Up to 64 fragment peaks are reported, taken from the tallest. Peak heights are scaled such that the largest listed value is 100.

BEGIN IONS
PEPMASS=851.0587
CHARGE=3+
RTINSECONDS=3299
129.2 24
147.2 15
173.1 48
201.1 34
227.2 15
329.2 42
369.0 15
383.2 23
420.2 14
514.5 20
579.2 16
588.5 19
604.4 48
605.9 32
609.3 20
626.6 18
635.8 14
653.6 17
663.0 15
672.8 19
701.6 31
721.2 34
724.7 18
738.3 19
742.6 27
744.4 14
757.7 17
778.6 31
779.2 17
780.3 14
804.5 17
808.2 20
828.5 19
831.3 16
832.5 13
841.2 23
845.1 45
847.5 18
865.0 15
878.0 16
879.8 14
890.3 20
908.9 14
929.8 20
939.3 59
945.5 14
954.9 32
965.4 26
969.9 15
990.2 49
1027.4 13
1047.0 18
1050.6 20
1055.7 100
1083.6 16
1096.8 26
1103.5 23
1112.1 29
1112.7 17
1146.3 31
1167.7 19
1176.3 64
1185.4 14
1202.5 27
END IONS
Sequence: TVQIMAERPDGTMGVDEC[+57.0215]EAVSR
Estimated confidence: 99%
PTMs: carbamidomethylation on C18
Monoisotopic mass: 2550.1513 Da
Precursor mass error: +1.2 ppm
Share of listed intensity explained: 35%
Source protein: Ribosome maturation factor RimP (rimP, A9W685)
Residues: 46-68
Species: Methylorubrum extorquens
Measured neutral mass: 2550.154 Da
Stretches of unproven order: T1-V2, R8-T12, M13-G14, D16-E17, C18-R23
Peak labels:
173.1 a2
201.1 b2
329.2 b3
626.6 y11++
721.2 y6
744.4 b14++
845.1 precursor-H2O+++
890.3 y16++
954.9 y17++
965.4 y8
990.2 y18++
1055.7 y19++
1112.1 y20++
1176.3 y21++

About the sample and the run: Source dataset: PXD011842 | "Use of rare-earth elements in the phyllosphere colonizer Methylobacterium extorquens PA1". The sample is from Methylorubrum extorquens PA1. Recorded for this sample: strain: PA1; material: bacterial cells; setting: in planta (Arabidopsis thaliana phyllosphere). The protease here was trypsin. Instrument and fragmentation method: Orbitrap Fusion, HCD. Expect fragment mass errors of up to 0.5 m/z.